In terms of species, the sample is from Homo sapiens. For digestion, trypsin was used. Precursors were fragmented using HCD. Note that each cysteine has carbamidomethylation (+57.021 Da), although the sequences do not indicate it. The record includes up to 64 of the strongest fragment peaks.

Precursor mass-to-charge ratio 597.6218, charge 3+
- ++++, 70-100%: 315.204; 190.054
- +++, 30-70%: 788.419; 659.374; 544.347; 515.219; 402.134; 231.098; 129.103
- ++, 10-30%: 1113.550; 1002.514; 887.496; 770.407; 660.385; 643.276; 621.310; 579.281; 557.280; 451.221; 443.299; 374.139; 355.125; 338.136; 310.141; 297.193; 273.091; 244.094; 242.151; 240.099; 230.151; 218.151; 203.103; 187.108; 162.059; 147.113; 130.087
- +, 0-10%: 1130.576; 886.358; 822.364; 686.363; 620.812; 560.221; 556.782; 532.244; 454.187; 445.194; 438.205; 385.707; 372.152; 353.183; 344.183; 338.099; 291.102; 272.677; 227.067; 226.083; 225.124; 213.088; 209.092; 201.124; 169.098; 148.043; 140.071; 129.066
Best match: (+42.01)-M(+15.99)TELQQDVEDTKPAK - 99%
Calculated monoisotopic mass: 1789.8404 Da | Precursor error: +1.8 ppm | Share of listed intensity explained: 76% | Backbone bonds with an ion: 12 of 14 | Organism: Homo sapiens | Residues the ladder does not order: L4-Q5, D7-V8
Peak annotations:
129.103,y1-18
130.087,y1-17
147.113,y1
162.059,a1
169.098,PA internal
190.054,b1
201.124,y2-17
203.103,TE-28 internal
213.088,TE-18 internal
218.151,y2
230.151,TK internal
231.098,TE internal
242.151,LQ internal
244.094,QD internal
272.677,y5^2
273.091,b2-18
291.102,b2
297.193,y3-18
315.204,y3
344.183,TEL internal
372.152,QQD internal
385.707,y7-18^2
402.134,b3-18
443.299,y4
445.194,VEDT internal
515.219,b4-18
544.347,y5
556.782,y10-18^2
557.280,y10-17^2
620.812,y11-18^2
621.310,y11-17^2
643.276,b5-18
659.374,y6
686.363,y12^2
770.407,y7-18
788.419,y7
886.358,b7-18
1002.514,y9
1113.550,y10-17
1130.576,y10